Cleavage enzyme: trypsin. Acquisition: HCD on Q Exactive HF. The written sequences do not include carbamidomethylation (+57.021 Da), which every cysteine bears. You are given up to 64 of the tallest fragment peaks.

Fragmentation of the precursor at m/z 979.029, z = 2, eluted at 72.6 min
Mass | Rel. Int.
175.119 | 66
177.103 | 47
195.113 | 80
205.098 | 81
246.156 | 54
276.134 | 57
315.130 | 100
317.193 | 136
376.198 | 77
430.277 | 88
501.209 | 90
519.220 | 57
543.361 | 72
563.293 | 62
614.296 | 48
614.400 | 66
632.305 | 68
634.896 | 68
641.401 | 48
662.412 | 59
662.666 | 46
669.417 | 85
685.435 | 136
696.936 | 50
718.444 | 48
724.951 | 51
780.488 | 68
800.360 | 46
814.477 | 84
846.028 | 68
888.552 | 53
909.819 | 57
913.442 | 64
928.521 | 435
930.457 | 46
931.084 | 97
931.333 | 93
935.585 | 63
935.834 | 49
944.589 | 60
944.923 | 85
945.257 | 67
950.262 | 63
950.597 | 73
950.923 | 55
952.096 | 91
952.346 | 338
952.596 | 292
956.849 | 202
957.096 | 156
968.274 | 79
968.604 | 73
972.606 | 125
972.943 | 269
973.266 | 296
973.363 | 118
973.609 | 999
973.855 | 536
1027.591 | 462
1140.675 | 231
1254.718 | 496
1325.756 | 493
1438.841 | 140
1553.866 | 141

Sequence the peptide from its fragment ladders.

The neutral mass calculated from the precursor m/z 979.029 and charge 2+ is 1956.043 Da.

The y ions, taken from the C-terminus, build up from water plus a proton (19.018):
y1 175.119: +156.101 = R
y2 246.156: +71.037 = A
y3 317.193: +71.037 = A
y4 430.277: +113.084 = L/I
y5 543.361: +113.084 = L/I
y6 614.400: +71.039 = A
y7 685.435: +71.035 = A
y8 814.477: +129.042 = E
y9 928.521: +114.044 = N
y10 1027.591: +99.070 = V
y11 1140.675: +113.084 = L/I
y12 1254.718: +114.043 = N
y13 1325.756: +71.038 = A
y14 1438.841: +113.085 = L/I
y15 1553.866: +115.025 = D
From: last y ion; to: whole peptide (MH+); difference: 403.18 = unidentified residues

b series | from N-terminus | start H+ (1.007):
b2 205.098: +204.091 = a gap consistent with F + G
b3 276.134: +71.036 = A
b? 519.220: +243.086 = a gap consistent with D + Q, or E + N, or G + W
b? 632.305: +113.085 = L/I

From b 276.134, y 1553.866 and the neutral mass: 128.06 = a gap consistent with Q, or A + G

So far the sequence reads [204.091 Da]A[128.06 Da]DLANLVNEAALLAAR, with masses in place of the unread parts. L is written for L/I.

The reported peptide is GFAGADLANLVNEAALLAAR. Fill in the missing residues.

GF accounts for the 204.091 gap (calc. 204.090).
GA accounts for the 128.06 gap (calc. 128.059).
Its calculated mass is 1956.043 Da, and the precursor gives 1956.043.

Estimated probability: 99%
Peak identities: y1 (175.119); a2 (177.103); b2 (205.098); y2 (246.156); b3 (276.134); int. NEA (315.130); y3 (317.193); y4 (430.277); b6-H2O (501.209); b6 (519.220); y5 (543.361); b7-H2O (614.296); y6 (614.400); b7 (632.305); y7 (685.435); b9-NH3 (800.360); y8 (814.477); b10-NH3 (913.442); y9 (928.521); y10 (1027.591); y11 (1140.675); y12 (1254.718); y13 (1325.756); y14 (1438.841); y15 (1553.866)